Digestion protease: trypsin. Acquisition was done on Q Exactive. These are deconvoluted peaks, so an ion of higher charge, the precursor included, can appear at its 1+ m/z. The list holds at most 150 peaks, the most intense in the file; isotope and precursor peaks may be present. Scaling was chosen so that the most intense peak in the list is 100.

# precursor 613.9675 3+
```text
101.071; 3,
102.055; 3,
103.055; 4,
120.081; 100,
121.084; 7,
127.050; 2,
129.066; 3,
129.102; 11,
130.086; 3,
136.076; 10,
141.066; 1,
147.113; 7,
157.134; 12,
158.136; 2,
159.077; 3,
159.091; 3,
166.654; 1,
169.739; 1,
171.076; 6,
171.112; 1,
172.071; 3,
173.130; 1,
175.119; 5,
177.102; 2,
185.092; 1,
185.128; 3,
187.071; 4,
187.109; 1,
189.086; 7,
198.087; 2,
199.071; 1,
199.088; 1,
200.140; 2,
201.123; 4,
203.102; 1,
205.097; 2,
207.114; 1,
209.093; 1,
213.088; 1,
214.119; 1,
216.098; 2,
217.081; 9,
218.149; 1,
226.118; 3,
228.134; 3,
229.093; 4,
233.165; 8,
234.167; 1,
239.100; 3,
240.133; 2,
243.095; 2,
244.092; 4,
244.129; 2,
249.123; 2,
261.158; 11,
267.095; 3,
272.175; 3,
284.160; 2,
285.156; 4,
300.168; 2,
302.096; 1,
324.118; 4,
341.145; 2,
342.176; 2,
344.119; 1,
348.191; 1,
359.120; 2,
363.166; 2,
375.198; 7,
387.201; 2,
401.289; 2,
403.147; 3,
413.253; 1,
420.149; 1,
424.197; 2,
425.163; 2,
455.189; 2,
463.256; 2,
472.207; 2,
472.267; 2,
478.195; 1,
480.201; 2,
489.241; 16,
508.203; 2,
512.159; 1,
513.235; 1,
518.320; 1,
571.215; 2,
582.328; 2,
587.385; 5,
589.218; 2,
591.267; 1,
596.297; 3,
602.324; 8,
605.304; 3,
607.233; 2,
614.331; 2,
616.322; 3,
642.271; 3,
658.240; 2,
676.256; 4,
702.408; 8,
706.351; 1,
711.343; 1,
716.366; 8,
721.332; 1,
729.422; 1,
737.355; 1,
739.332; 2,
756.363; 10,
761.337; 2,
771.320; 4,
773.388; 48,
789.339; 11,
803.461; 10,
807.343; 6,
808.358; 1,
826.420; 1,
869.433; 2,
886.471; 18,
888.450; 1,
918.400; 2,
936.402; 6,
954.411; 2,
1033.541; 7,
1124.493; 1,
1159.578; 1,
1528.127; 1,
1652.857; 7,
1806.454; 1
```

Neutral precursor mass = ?
Subtract 1.00728 from the m/z and multiply the result by 3: 1838.881 Da.

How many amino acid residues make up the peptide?
Its length is 17 residues.

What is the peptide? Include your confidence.
TDGEGFSLFLGNLNNNK (very strong, 99%)

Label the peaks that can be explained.
imm(E) (102.055), imm(F) (120.081), imm(F) 13C (121.084), y1-H2O (129.102), y1-NH3 (130.086), y1 (147.113), int GE-CO (159.077), int LG (171.112), int GN (172.071), int SL-CO (173.130), int GF-CO (177.102), int GE (187.071), a2 (189.086), b2-H2O (199.071), int NL-CO (200.140), int SL (201.123), int GF (205.097), b2 (217.081), int NL (228.134), int NN (229.093), int GEG (244.092), y2-NH3 (244.129), y2 (261.158), int LGN (285.156), int DGE (302.096), int NLN (342.176), int FSL (348.191), int DGEG (359.120), y3 (375.198), y7++ (387.201), b4 (403.147), y4 (489.241), b6-H2O (589.218), y5 (602.324), b6 (607.233), b7-H2O (676.256), y6 (716.366), y7-NH3 (756.363), y7 (773.388), b8-H2O (789.339), b8 (807.343), y8 (886.471), b9-H2O (936.402), b9 (954.411), y9 (1033.541)

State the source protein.
Nucleolin (ncl, F1R6L6), residues 282 to 298.

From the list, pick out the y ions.
y1, y2, y3, y4, y5, y6, y7, y8 and y9.

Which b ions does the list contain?
b2, b4, b6, b8 and b9.